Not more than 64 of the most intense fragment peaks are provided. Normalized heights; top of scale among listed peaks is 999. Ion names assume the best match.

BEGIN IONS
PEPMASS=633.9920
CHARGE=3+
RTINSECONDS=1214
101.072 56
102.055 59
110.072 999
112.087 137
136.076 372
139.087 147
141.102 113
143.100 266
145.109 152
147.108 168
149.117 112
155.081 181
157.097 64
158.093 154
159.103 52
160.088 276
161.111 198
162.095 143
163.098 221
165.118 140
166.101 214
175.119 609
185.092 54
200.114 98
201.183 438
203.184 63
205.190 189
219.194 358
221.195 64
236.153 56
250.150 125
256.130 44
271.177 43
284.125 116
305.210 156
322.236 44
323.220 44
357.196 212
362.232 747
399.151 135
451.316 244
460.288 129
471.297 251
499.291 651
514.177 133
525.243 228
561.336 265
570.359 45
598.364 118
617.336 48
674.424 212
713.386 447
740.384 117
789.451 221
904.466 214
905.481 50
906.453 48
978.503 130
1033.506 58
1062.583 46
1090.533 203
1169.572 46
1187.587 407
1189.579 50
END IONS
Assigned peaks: 175.12 is y1; 460.29 is y4; 561.34 is y5; 674.42 is y6; 789.45 is y7; 904.47 is y8; 1033.51 is y9; 1090.53 is y10; 1187.59 is y11; 362.23 is b1; 499.29 is b2; 250.15 is b2²⁺; 598.36 is b3; 713.39 is b4; 357.20 is b4²⁺; 158.09 is y1-NH3; 271.18 is y2-NH3; 1169.57 is y11-H2O; 978.50 is b7-H2O; 471.30 is a2; 570.36 is a3; 155.08 is internal PG; 284.13 is internal PGE; 399.15 is internal DPGE; 514.18 is internal PGEDD; 102.06 is immonium E; 110.07 is immonium H; 112.09 is immonium R-NH3; 305.21 is intact tag
ID: [iTRAQ8plex]-GHVDPGEDDLTTALR [very strong]
Modifications: an iTRAQ 8-plex tag on the N-terminus
Chemical formula: C73[13C]7H130N23[15N]O29
Precursor mass error: -5.2 ppm
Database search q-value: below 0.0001
Organism: Acanthochromis polyacanthus
Residues the ladder does not order: T12-L14

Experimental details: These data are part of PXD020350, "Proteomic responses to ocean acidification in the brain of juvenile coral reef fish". organism=Acanthochromis polyacanthus. Whole brain proteins from AllPrep flow-through, acetone precipitated, urea lysis, trypsin digestion, Sep-Pak desalting, iTRAQ 8-plex labelling of pooled samples, SCX fractionation into 15 fractions, nanoLC-MS/MS on Q Exactive HF, positive mode, top-10 HCD, three technical replicates. The sample: material: whole brain; time: juvenile, 5 weeks old; extract: protein, tryptic peptides, SCX fractionated; mixed channels: control and elevated CO2 (short-term, long-term, inter-generational) for sensitive and tolerant parental phenotypes. The protease used was trypsin. Which instrument? Q Exactive HF.